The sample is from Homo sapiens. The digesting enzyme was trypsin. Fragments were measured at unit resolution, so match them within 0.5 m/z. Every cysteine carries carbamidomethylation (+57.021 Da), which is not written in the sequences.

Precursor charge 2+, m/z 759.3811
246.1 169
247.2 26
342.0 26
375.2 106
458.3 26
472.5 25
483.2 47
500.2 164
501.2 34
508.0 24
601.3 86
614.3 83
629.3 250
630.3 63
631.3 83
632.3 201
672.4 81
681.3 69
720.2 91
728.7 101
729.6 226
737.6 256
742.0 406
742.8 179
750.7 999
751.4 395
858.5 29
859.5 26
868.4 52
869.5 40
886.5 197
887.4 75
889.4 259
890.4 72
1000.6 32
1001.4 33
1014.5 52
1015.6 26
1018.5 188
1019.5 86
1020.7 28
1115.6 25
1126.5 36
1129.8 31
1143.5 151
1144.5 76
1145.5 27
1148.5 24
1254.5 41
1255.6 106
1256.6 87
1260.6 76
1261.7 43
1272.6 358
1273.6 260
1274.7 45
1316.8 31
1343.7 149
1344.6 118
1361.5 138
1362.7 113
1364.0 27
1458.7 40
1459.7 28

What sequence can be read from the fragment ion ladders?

For the precursor at m/z 759.3811 in charge state 2+, the neutral mass is 1516.748 Da.

The y ions, taken from the C-terminus, build up from water plus a proton (19.018):
y2 246.1: +227.1 = a gap that could be A + R, or K/Q + V, or L/I + N
y3 375.2: +129.1 = E
y5 632.3: +257.1 = a gap that could be A + W, or C(+57.02) + P, or E + K/Q, or R + T
y7 889.4: +257.1 = a gap that could be A + W, or C(+57.02) + P, or E + K/Q, or R + T
y8 1018.5: +129.1 = E
y10 1260.6: +242.1 = a gap that could be E + L/I, or K/Q + N
y11 1361.5: +100.9 = T
Beyond the last y ion, up to the whole peptide (MH+): 156.3 = R

b ladder, starting at 1.007 for a proton, read from the N-terminus:
b ion 500.2: +499.2 = a gap that this step does not resolve
b ion 629.3: +129.1 = E
b ion 886.5: +257.2 = a gap that could be A + W, or C(+57.02) + P, or E + K/Q, or R + T
b ion 1014.5: +128.0 = K/Q
b ion 1143.5: +129.0 = E
b ion 1272.6: +129.1 = E
b ion 1343.7: +71.1 = A
Remainder from the last b ion to MH+ minus water: 156.0 = R

Combined: RT<gap 242.1>E<gap 257.2>(K/Q)EEAR. These steps give only the mass of each gap.

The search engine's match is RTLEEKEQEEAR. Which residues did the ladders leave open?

- LE: calculated 242.127, observed 242.1
- KE: calculated 257.138, observed 257.2
Calculated mass 1516.748 Da; observed 1516.748 Da.

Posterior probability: 99%
Fragment matches:
* 246.1 = y2
* 375.2 = y3
* 483.2 = b4-NH3
* 500.2 = b4
* 501.2 = b4 iso1
* 601.3 = a5
* 614.3 = y5-H2O
* 629.3 = b5
* 630.3 = b5 iso1
* 631.3 = y10^2
* 632.3 = y5
* 672.4 = b11^2 or y11-H2O^2
* 681.3 = y11^2
* 750.7 = p-H2O^2
* 868.4 = b7-H2O
* 886.5 = b7
* 887.4 = b7 iso1
* 889.4 = y7
* 890.4 = y7 iso1
* 1001.4 = y8-NH3
* 1014.5 = b8
* 1015.6 = b8 iso1
* 1018.5 = y8
* 1019.5 = y8 iso1
* 1115.6 = a9
* 1126.5 = b9-NH3
* 1143.5 = b9
* 1144.5 = b9 iso1
* 1254.5 = b10-H2O
* 1255.6 = b10-NH3
* 1256.6 = b10-NH3 iso1
* 1260.6 = y10
* 1261.7 = y10 iso1
* 1272.6 = b10
* 1273.6 = b10 iso1
* 1343.7 = b11
* 1361.5 = y11
* 1362.7 = y11 iso1